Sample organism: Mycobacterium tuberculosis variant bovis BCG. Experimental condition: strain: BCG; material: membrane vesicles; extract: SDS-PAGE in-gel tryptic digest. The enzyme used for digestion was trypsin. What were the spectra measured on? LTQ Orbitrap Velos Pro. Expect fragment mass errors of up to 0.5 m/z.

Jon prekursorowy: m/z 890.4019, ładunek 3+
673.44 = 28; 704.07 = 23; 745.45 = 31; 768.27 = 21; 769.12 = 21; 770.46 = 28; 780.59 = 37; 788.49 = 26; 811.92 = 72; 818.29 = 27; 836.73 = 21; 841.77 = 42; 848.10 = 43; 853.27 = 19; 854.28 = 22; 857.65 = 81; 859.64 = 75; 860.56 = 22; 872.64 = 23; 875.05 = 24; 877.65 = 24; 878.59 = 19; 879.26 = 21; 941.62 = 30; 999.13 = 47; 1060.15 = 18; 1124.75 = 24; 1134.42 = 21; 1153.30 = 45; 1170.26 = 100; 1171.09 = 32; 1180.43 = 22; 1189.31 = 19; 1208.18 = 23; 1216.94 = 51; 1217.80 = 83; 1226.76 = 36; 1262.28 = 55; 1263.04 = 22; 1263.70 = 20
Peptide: VHKEC(+57.02)C(+57.02)H(+57.02)GDLLEC(+57.02)ADDRADLAK
Assignment confidence: 0.15
Could also be: (+57.02)-VHKEC(+57.02)C(+57.02)HGDLLEC(+57.02)ADDRADLAK, probability 0.15; VHK(+57.02)EC(+57.02)C(+57.02)HGDLLEC(+57.02)ADDRADLAK, probability 0.15; VHKEC(+57.02)C(+57.02)HGD(+57.02)LLEC(+57.02)ADDRADLAK, probability 0.10
Peaks accounted for under the best match: 1170.26 -> b19^2+, 857.65 -> y21^3+, 811.92 -> y20^3+, 1262.28 -> b21^2+, 1216.94 -> y20^2+, 999.13 -> b16^2+, 1153.30 -> y19^2+, 841.77 -> b21^3+, 780.59 -> b19^3+, 1226.76 -> b20^2+, 745.45 -> y13^2+, 941.62 -> b15^2+, 770.46 -> y7-H2O, 673.44 -> y6, 818.29 -> b20^3+, 788.49 -> y7, 875.05 -> b14-H2O^2+, 1208.18 -> y20-H2O^2+, 704.07 -> b11^2+, 1180.43 -> b9, 768.27 -> b12^2+, 1134.42 -> y10, 1263.70 -> y11